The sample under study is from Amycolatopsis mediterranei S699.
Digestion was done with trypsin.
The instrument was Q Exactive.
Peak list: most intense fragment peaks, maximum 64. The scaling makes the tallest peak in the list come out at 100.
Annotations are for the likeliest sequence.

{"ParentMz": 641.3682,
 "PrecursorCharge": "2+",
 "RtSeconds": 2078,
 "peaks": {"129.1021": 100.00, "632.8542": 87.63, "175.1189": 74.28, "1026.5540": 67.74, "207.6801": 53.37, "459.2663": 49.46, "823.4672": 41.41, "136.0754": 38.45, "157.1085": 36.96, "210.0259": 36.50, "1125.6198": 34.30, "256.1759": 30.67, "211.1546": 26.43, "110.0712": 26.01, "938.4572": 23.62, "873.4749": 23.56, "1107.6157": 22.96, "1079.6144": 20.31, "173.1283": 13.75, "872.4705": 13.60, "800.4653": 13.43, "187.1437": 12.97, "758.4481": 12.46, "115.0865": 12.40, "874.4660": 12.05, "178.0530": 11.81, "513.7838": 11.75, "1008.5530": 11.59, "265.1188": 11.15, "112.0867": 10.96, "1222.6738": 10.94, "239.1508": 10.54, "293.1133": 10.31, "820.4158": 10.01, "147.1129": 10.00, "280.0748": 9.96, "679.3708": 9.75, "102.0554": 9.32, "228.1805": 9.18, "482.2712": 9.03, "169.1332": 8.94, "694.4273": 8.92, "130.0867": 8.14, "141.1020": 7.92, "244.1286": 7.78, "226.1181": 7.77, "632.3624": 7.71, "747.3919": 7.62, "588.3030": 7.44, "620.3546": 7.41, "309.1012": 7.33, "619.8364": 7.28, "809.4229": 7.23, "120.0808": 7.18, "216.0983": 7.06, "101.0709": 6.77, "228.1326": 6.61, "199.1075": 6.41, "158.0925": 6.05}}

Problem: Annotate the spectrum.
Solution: y_1 175.1189, y_5 459.2663, y_6 588.3030, y_8 800.4653, y_10 1026.5540, y_10²⁺ 513.7838, y_11 1125.6198, b_2 256.1759, b_4 482.2712, b_6 694.4273, b_7 823.4672, b_10 1008.5530, b_11 1107.6157, y_1-H2O 157.1085, y_1-NH3 158.0925, b_2-NH3 239.1508, a_2 228.1805, a_11 1079.6144, precursor-H2O²⁺ 632.3624, precursor-NH3²⁺ 632.8542, immonium E 102.0554, immonium R-NH3 112.0867

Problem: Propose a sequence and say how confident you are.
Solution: RVPEVLEAGGVR
Confidence: near certain
Next best: none

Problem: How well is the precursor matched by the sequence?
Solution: The expected m/z is 641.3673, making the error +1.4 ppm.